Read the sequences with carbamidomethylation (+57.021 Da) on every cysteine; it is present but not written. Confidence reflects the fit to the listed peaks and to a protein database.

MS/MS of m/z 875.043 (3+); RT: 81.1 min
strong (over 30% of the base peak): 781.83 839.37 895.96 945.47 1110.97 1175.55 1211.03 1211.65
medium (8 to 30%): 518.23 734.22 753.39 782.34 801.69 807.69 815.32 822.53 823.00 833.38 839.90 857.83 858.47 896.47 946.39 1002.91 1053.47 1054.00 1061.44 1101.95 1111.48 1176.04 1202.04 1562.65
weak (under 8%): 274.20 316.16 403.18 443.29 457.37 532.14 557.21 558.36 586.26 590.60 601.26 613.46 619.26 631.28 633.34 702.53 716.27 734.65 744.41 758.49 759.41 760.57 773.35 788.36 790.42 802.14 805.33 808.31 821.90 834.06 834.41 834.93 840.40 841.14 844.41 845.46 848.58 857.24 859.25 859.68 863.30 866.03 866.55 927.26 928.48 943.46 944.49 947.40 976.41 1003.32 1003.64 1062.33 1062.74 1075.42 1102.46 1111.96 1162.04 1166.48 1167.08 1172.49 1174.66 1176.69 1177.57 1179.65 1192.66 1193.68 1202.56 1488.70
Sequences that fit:
* AMAEDTDVIDGPNDEGEMFERPGK (0.99)
Modifications: none; Calculated monoisotopic mass: 2622.1214 Da; Matched intensity: 48%
Interpreted peaks:
895.96  y16++
781.83  y14++
839.37  y15++
1110.97  y20++
1175.55  y21++
945.47  y17++
1053.47  y19++
833.38  b8
1002.91  y18++
1061.44  b10
753.39  y13++
815.32  b8-H2O
1562.65  y14
734.22  b7
518.23  b5
1101.95  y20-H2O++
976.41  y8-NH3
619.26  b6
928.48  b9-H2O
403.18  b4
1179.65  y10
457.37  y4
601.26  b6-H2O
1062.33  b10 iso1
1162.04  b21++
586.26  y5
274.20  b3

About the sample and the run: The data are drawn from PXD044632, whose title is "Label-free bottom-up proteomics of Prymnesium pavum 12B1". Species of origin: Prymnesium parvum. Sample conditions: strain: 12B1; material: lyophilized cell pellet; extract: tryptic peptides (urea/SDS lysate). Digestion: trypsin. Spectra were acquired by CID fragmentation; the instrument was Orbitrap Fusion. Fragment m/z values are accurate only to about 0.5.